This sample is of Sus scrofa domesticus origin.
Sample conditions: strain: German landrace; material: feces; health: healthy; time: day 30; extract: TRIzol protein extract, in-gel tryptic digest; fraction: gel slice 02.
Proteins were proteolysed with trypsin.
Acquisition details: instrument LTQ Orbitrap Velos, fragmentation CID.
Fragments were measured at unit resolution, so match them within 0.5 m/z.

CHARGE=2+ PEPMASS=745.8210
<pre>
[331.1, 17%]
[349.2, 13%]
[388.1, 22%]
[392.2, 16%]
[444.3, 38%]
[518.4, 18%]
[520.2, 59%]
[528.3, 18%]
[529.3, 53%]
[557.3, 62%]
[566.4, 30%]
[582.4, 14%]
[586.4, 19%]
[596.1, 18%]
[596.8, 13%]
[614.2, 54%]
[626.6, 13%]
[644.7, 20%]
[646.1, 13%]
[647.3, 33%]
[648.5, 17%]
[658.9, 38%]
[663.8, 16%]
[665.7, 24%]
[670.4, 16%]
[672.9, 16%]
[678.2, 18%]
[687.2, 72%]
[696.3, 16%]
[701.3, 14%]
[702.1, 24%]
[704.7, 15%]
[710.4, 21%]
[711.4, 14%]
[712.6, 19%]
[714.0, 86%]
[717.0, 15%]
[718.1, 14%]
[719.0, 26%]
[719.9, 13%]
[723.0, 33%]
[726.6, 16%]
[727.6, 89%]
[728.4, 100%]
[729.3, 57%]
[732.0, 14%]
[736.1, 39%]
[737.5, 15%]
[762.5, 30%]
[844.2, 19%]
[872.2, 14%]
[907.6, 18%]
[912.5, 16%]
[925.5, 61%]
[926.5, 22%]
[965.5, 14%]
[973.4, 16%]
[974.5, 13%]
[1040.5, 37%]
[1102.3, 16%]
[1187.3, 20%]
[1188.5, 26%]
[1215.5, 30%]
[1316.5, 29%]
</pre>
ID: FKLEEDYDM[+15.9949]EGV [almost certain, 99%]
Modifications: oxidation on M9; Molecular formula: C65H95N13O25S; Monoisotopic mass: 1489.6283 Da; Error: -0.6 ppm; Intensity explained: 25%; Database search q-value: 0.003; Neutral mass: 1489.627 Da; Termini: one end was not made by the enzyme; Order not shown by the fragments: F1-K2, M9-E10, G11-V12
Fragment annotation:
518.4: b4
566.4: y5
647.3: b5
648.5: b5 iso1
658.9: b10++
729.3: y6
762.5: b6
844.2: y7
925.5: b7
926.5: b7 iso1
973.4: y8
1040.5: b8
1102.3: y9
1215.5: y10
1316.5: b10